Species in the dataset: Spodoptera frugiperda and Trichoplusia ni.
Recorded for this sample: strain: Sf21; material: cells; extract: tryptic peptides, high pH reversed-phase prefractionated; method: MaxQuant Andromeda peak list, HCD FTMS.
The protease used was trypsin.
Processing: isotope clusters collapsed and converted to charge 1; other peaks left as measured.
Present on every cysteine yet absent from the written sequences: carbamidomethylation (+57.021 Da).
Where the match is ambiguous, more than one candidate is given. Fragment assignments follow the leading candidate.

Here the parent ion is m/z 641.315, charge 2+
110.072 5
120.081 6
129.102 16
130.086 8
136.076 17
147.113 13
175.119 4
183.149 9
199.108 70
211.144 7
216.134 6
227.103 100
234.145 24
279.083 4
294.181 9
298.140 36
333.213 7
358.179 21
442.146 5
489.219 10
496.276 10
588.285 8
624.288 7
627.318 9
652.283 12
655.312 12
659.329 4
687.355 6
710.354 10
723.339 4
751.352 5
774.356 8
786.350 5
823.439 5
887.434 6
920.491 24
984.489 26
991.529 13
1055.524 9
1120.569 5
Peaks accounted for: 147.113 is y1, 234.145 is y2, 333.213 is y3, 496.276 is y4, 627.318 is y5, 774.356 is y6, 887.434 is y7, 984.489 is y8, 1055.524 is y9, 227.103 is b2, 298.140 is b3, 655.312 is b6, 786.350 is b7, 129.102 is y1-H2O, 130.086 is y1-NH3, 216.134 is y2-H2O, 710.354 is y6-CH4SO, 823.439 is y7-CH4SO, 920.491 is y8-CH4SO, 991.529 is y9-CH4SO, 1120.569 is y10-CH4SO, 199.108 is a2, 183.149 is int. PL-CO, 211.144 is int. PL, 279.083 is int. M(ox)M, 358.179 is int. PLM(ox), 442.146 is int. M(ox)MY, 489.219 is int. PLM(ox)M, 652.283 is int. PLM(ox)MY, 751.352 is int. PLM(ox)MYV, 136.076 is imm. Y
Rank 1: PEAPLM(ox)MYVSK (prob. 98%)
Chemical formula: C57H92N12O17S2
Monoisotopic mass: 1280.6145 Da
Intensity explained: 91%
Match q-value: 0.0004
Measured neutral mass: 1280.615 Da
Order not fixed by the main ion series: P1-E2